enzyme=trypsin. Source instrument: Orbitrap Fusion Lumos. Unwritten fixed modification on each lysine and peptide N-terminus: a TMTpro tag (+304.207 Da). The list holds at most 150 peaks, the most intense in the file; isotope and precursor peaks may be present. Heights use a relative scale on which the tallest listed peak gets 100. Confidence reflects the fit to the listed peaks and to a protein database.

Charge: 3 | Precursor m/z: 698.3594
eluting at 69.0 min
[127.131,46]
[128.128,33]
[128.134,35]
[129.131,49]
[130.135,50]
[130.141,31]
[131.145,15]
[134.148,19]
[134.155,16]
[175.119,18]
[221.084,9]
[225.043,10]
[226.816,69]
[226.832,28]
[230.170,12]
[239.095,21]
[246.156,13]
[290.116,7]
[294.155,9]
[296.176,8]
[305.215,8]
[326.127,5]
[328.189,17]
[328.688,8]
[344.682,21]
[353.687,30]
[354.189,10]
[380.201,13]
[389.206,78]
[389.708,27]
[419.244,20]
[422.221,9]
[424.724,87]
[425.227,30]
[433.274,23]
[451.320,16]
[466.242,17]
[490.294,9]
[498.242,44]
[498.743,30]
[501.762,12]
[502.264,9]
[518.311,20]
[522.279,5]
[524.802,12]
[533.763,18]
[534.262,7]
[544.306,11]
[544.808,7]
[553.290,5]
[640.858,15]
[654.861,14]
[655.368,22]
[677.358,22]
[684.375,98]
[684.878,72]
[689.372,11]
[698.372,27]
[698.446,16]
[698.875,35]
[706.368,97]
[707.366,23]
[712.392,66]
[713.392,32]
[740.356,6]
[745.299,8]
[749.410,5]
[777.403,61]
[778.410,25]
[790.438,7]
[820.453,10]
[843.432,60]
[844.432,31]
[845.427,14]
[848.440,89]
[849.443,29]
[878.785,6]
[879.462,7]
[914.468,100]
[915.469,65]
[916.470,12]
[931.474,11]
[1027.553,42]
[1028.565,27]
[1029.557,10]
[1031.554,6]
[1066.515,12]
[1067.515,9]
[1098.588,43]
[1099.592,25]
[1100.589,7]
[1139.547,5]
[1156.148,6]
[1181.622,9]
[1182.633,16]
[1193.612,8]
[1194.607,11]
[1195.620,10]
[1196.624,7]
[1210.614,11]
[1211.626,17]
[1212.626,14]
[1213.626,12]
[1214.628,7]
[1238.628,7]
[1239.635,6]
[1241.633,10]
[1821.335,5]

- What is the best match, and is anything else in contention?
  QGTDAAM[Oxidation]ALAMGHVMLR (very high)

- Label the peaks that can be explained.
  127.131	reporter ion
128.128	reporter ion
128.134	reporter ion
129.131	reporter ion
130.135	reporter ion
130.141	reporter ion
131.145	reporter ion
134.148	reporter ion
134.155	reporter ion
175.119	y1
290.116	int. AAM[Oxidation]
294.155	int. GHV
305.215	cleaved tag
326.127	int. MGH
328.189	y5²⁺
328.688	y5²⁺ isotope
419.244	y3
422.221	y7²⁺
433.274	b1
490.294	b2
518.311	y4
655.368	y5
706.368	b4
707.366	b4 isotope
712.392	y6
713.392	y6 isotope
749.410	a5
777.403	b5
778.410	b5 isotope
820.453	a6
843.432	y7
844.432	y7 isotope
848.440	b6
849.443	b6 isotope
914.468	y8
915.469	y8 isotope
916.470	y8 2nd isotope
931.474	b7-CH4SO
1027.553	y9
1028.565	y9 isotope
1066.515	b8
1067.515	b8 isotope
1098.588	y10
1099.592	y10 isotope
1100.589	y10 2nd isotope
1181.622	y11-CH4SO

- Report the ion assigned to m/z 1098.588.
  m/z 1098.588: y10, the last 10 residues (ALAMGHVMLR), charge 1+.

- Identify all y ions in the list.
  y1, y3, y4, y5, y6, y7, y8, y9 and y10.

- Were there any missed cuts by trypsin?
  It has none.

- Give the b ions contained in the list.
  b1, b2, b4, b5, b6 and b8.